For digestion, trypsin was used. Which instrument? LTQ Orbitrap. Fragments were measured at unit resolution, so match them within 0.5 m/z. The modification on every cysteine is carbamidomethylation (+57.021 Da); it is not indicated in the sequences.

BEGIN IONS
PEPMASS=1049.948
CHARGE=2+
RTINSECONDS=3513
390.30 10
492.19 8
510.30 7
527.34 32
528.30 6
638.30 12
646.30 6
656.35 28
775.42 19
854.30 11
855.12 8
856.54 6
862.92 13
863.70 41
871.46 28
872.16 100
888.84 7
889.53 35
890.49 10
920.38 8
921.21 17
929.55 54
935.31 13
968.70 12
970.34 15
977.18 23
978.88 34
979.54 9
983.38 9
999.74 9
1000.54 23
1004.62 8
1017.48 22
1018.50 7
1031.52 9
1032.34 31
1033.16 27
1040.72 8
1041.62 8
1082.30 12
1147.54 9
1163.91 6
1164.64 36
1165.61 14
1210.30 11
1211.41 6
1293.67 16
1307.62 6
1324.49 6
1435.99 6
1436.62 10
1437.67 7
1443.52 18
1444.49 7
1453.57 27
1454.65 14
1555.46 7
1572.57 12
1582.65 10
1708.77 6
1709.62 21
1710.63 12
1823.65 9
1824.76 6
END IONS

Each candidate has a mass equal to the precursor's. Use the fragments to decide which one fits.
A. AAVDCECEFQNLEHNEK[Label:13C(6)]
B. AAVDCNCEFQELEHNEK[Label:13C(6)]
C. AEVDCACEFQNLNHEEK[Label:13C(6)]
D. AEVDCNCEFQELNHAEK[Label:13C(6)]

AAVDCECEFQNLEHNEK[Label:13C(6)], listed as A.

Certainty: high
What each peak is: y10-H2O++ = 638.30, b6 = 646.30, y6 = 775.42, y13-H2O++ = 862.92, y7-H2O = 871.46, y13++ = 872.16, y7 = 889.53, y7 iso1 = 890.49, y14-H2O++ = 920.38, y14++ = 929.55, b8 = 935.31, y15++ = 978.88, y8-NH3 = 1000.54, y8 = 1017.48, y8 iso1 = 1018.50, b9 = 1082.30, y9-NH3 = 1147.54, y9 = 1164.64, y9 iso1 = 1165.61, y10 = 1293.67, b11-NH3 = 1307.62, b11 = 1324.49, y11-NH3 = 1436.62, y11 = 1453.57, y11 iso1 = 1454.65, y12 = 1582.65